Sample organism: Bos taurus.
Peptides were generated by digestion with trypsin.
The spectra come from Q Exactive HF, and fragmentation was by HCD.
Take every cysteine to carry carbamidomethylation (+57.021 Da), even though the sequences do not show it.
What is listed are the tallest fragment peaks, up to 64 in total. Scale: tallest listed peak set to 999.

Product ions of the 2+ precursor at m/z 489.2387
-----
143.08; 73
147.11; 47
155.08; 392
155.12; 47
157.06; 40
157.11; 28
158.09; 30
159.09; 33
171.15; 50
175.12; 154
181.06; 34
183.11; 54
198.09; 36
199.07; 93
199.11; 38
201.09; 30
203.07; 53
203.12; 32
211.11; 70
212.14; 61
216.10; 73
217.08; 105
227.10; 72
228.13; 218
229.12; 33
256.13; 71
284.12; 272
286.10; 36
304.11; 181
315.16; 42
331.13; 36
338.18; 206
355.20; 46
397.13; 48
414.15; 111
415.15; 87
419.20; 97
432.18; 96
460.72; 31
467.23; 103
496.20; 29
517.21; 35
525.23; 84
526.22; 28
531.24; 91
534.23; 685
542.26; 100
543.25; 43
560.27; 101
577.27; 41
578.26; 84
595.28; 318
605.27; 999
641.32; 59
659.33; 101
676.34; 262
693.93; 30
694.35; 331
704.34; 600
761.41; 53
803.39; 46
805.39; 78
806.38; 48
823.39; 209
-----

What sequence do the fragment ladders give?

The neutral mass calculated from the precursor m/z 489.2387 and charge 2+ is 976.463 Da.

y series, read from the C-terminus, beginning at water plus a proton (19.018):
y1 175.12: +156.10 = R
y2 338.18: +163.06 = Y
y3 467.23: +129.05 = E
y4 595.28: +128.05 = Q
y5 694.35: +99.07 = V
y6 823.39: +129.04 = E
Last y ion to whole peptide (MH+): 154.08 = perhaps G + P (order unknown)

For the b series, read from the N-terminus and start from a proton (1.007):
b2 155.08: +154.07 = perhaps G + P (order unknown)
b3 284.12: +129.04 = E

What the steps support is {154.07}EVQEYR; they leave the rest open.

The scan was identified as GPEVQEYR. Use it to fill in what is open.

154.07: GP, 154.074 by calculation
Total: 976.461 Da calculated, 976.463 Da from the precursor.

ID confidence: 99%
Fragment annotation: 155.08 = b(2); 157.11 = y(1)-H2O; 158.09 = y(1)-NH3; 175.12 = y(1); 256.13 = a(3); 284.12 = b(3); 338.18 = y(2); 460.72 = y(7)^2; 467.23 = y(3); 577.27 = y(4)-H2O; 578.26 = y(4)-NH3; 595.28 = y(4); 676.34 = y(5)-H2O; 694.35 = y(5); 805.39 = y(6)-H2O; 823.39 = y(6)